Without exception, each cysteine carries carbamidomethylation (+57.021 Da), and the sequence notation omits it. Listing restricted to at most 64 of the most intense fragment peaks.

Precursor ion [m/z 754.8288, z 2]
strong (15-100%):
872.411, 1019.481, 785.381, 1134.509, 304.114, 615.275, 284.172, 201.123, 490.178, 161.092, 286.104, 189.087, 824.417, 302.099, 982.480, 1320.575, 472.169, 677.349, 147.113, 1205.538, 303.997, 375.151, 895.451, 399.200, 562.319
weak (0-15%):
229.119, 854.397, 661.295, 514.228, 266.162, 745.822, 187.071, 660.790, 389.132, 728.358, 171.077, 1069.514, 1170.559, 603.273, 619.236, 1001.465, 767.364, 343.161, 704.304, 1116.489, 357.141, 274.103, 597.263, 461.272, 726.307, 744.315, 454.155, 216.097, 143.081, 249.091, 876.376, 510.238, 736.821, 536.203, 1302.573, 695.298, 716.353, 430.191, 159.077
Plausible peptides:
  TSDADFSGITDDHK: very high
Formula: C62H93N17O27
Theoretical neutral mass: 1507.6427 Da
Mass error: +0.2 ppm
Matched intensity: 76%
Cleavages seen: 13 of 13
Precursor neutral mass: 1507.643 Da
Specificity: one end was not made by the enzyme
Residues whose order the peaks leave open: none
Ion assignments: y1 (147.113) | y2 (284.172) | y3 (399.200) | y4 (514.228) | y5 (615.275) | y6 (728.358) | y7 (785.381) | y8 (872.411) | y9 (1019.481) | y10 (1134.509) | y11 (1205.538) | y11++ (603.273) | y12 (1320.575) | y12++ (660.790) | y13++ (704.304) | b2 (189.087) | b3 (304.114) | b4 (375.151) | b5 (490.178) | y2-H2O (266.162) | y5-H2O (597.263) | y7-H2O (767.364) | y8-H2O (854.397) | y9-H2O (1001.465) | y10-H2O (1116.489) | y12-H2O (1302.573) | y13-H2O++ (695.298) | b2-H2O (171.077) | b3-H2O (286.104) | b4-H2O (357.141) | b5-H2O (472.169) | b6-H2O (619.236) | b9-H2O (876.376) | a2 (161.092) | prec-H2O++ (745.822) | int DA-CO (159.077) | int DA (187.071) | int SDA (274.103) | int DAD (302.099) | int SDAD (389.132) | y12++ isotope (661.295)

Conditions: The sample is from Bos taurus. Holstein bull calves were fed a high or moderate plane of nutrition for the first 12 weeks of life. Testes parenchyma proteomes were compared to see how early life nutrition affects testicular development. The sample: material: testes parenchyma. Proteins were proteolysed with trypsin. Setup: Q Exactive, HCD.